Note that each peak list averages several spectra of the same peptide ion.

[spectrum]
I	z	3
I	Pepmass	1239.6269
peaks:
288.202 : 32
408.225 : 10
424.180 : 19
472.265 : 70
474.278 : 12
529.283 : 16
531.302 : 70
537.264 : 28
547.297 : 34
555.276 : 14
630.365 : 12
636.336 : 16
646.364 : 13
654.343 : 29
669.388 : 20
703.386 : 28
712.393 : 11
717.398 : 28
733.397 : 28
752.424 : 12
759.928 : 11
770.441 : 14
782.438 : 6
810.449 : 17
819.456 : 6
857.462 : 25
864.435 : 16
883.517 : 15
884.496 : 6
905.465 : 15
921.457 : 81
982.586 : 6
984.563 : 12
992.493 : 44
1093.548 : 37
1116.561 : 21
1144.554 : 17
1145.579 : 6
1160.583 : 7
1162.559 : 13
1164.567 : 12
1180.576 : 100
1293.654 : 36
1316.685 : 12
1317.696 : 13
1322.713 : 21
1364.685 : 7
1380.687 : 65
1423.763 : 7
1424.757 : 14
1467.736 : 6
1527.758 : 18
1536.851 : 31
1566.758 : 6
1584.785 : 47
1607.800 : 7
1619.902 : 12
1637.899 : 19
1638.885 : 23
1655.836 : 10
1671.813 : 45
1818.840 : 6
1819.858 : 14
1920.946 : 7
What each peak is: y2 288.202, b5-H2O 424.180, y3 474.278, y4 531.302, b6-H2O 537.264, b6 555.276, y5 630.365, b7-H2O 636.336, b7 654.343, b14-H2O 2+ 703.386, b14 2+ 712.393, y6 717.398, b15-H2O 2+ 759.928, b8 782.438, b16-H2O 2+ 810.449, b16 2+ 819.456, y8-CH4SO 857.462, y7 864.435, y8 921.457, y9 992.493, y10 1093.548, y11-CH4SO 1116.561, b22-NH3 2+ 1160.583, y11-H2O 1162.559, y11 1180.576, y12 1293.654, y13-CH4SO 1316.685, y13-CH4SO iso1 1317.696, b13 1322.713, y13 1380.687, b14 1423.763, y14 1527.758, b15 1536.851, y15-H2O 1566.758, y15 1584.785, y16-CH4SO 1607.800, b16-H2O 1619.902, b16 1637.899, b16 iso1 1638.885, y16 1671.813
First choice: ESGPALVKPTQTLTLTC[+57.0215]TFSGFSLSTAGM[+15.9949]SVGWIR
Posterior probability: 0.90
Could also be: ESGPALVKPTQTLTLTC[+57.0215]TFSGFSLSTAGMSVGW[+15.9949]IR, 0.10
Chemical formula: C164H262N42O52S2
Calculated monoisotopic mass: 3715.8590 Da
Share of listed intensity explained: 74%
Backbone bonds with an ion: 22 of 34

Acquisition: Fragmentation by HCD.